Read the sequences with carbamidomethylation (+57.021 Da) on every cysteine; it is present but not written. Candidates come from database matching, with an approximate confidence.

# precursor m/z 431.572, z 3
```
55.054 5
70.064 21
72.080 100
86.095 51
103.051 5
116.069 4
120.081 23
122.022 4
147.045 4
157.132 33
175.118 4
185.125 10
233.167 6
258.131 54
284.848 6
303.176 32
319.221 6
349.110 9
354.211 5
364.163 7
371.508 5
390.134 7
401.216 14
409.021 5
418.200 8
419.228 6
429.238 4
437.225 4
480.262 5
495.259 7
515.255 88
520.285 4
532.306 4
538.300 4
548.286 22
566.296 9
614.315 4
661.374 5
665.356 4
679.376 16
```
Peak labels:
70.064 imm(P)
72.080 imm(V)
86.095 imm(L/I)
120.081 imm(F)
157.132 a2
175.118 y1
185.125 b2
258.131 y4^2
303.176 y2
401.216 b4-H2O
418.200 y3
419.228 b4
495.259 int IFSF
515.255 y4
538.300 a5
548.286 b5-H2O
566.296 b5
614.315 y5
661.374 b6-H2O
679.376 b6
Peptide: AIFSFIVPDQR
Certainty: 99%
Intensity explained: 83% | From protein: Mitochondrial outer membrane protein porin of 36 kDa (L484_021090, W9R9M3) | Measured neutral mass: 1291.694 Da | Order not shown by the fragments: A1-I2, F3-S4

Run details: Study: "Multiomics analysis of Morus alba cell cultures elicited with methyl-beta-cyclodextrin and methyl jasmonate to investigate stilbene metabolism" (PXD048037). Species: Morus alba. Sample details: material: suspension culture cells; extract: total protein, phenol extraction, tryptic digest. Protease used: trypsin. Spectra were recorded on 6550 iFunnel Q-TOF LC/MS using CID fragmentation.